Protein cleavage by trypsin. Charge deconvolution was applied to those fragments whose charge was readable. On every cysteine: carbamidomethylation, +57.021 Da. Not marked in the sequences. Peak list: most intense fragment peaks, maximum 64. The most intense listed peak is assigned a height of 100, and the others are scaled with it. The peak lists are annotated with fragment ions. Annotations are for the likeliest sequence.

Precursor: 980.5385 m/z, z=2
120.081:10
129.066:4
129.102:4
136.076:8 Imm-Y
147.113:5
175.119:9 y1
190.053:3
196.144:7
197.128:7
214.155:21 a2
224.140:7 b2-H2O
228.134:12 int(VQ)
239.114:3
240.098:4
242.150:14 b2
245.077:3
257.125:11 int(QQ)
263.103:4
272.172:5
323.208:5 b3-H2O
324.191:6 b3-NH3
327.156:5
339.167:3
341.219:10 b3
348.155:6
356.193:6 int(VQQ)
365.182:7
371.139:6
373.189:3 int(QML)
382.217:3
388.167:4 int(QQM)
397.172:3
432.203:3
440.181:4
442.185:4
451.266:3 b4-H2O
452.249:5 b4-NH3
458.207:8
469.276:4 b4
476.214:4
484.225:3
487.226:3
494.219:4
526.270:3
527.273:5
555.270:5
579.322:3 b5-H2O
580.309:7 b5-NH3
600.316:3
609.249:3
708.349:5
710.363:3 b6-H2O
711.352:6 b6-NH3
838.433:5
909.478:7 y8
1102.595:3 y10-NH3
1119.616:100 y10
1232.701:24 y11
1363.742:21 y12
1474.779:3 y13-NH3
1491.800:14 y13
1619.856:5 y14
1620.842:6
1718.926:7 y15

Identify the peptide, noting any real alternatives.
QIVQQMLPLASNYSIVR
ID confidence: high

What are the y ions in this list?
y1, y8, y10, y11, y12, y13, y14 and y15.

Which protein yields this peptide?
Gamma-tubulin complex component (LOC118263664, A0A9R0F6L6, Spodoptera frugiperda), residues 244 to 260 (shared; other genes: 1).